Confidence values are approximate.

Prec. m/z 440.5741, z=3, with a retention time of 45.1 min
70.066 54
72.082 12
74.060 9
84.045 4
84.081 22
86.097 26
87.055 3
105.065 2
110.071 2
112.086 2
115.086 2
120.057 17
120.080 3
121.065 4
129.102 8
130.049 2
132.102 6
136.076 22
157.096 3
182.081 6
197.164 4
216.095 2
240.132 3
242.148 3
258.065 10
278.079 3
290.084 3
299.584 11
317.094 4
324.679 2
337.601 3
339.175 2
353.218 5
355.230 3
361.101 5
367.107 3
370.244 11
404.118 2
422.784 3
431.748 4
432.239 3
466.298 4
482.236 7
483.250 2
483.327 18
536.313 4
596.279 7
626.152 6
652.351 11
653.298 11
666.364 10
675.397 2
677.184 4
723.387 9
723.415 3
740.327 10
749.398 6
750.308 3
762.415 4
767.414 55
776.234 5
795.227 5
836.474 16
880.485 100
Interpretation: KQLLPSGNGRSY - 99%
PTMs: none; Elemental formula: C57H94N18O18; Calculated monoisotopic mass: 1318.6993 Da; Share of listed intensity explained: 37%; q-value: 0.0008; From protein: Activity-dependent neuroprotector homeobox protein (ADNP, Q9H2P0); Protein positions: 367-378; Neutral mass: 1318.700 Da; Residues the ladder does not order: K1-L3, G9-S11
Annotated peaks: 70.066 imm(P), 84.045 imm(Q-NH3), 84.081 imm(K-NH3), 86.097 imm(L/I), 87.055 imm(N), 112.086 imm(R-NH3), 120.080 b2-H2O++, 136.076 imm(Y), 182.081 y1+, 240.132 b2-NH3+, 353.218 b3-NH3+, 355.230 QLL internal, 370.244 b3+, 466.298 b4-NH3+, 482.236 y4+, 483.327 b4+, 596.279 y5+, 653.298 y6+, 740.327 y7+

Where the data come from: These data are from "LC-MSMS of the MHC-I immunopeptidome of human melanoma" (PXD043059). Biological source: Homo sapiens. Recorded for this sample: extract: MHC class I immunoprecipitated peptides. Protease treatment was omitted before the peptides were measured. The mass spectrometer used for acquisition was orbitrap.